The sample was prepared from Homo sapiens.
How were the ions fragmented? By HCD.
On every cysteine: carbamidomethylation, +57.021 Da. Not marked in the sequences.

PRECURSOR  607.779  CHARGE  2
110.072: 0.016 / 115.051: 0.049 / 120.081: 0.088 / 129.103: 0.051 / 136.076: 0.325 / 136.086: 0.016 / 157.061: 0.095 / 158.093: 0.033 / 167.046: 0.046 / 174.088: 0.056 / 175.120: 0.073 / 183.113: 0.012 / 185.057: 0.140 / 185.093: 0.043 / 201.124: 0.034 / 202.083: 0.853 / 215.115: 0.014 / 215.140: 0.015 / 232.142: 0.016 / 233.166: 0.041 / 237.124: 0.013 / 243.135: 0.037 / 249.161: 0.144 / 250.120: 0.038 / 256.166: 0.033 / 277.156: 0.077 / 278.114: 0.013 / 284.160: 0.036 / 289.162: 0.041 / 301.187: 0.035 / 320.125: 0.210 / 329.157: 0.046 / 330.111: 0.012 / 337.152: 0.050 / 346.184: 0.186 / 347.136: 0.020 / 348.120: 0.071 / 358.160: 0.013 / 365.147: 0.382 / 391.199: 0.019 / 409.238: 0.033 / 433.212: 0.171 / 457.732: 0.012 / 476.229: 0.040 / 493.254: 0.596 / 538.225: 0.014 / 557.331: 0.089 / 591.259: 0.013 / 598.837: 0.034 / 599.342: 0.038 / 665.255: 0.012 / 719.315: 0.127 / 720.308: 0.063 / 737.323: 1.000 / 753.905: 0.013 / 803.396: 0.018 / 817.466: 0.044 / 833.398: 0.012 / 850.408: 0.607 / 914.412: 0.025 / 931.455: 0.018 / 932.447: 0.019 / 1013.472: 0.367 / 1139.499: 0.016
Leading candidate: SNYLEDFGGGR
Match confidence: 99%
Modified residues: none; Elemental formula: C52H75N15O19; Matched intensity: 84%; Bond coverage: 8 of 10; Protein: 2-oxoglutarate and iron-dependent oxygenase domain-containing protein 3 (OGFOD3, Q6PK18); Species: Homo sapiens; Precursor neutral mass: 1213.543 Da; Stretches of unproven order: S1-N2, E5-D6
Matched peaks: [(115.051, "internal GG"), (120.081, "immonium F"), (136.076, "immonium Y"), (158.093, "y_1-NH3"), (174.088, "a_2"), (175.120, "y_1"), (185.057, "b_2-NH3"), (202.083, "b_2"), (215.115, "y_2-NH3"), (215.140, "internal LE-CO"), (232.142, "y_2"), (243.135, "internal LE"), (249.161, "internal YL-CO"), (250.120, "internal NY-CO"), (277.156, "internal YL"), (278.114, "internal NY"), (289.162, "y_3"), (320.125, "internal DFG"), (329.157, "y_4-NH3"), (337.152, "a_3"), (346.184, "y_4"), (347.136, "b_3-H2O"), (348.120, "b_3-NH3"), (358.160, "internal LED"), (365.147, "b_3"), (391.199, "internal NYL"), (476.229, "y_5-NH3"), (493.254, "y_5"), (591.259, "y_6-NH3"), (719.315, "y_7-H2O"), (737.323, "y_7"), (850.408, "y_8"), (1013.472, "y_9")]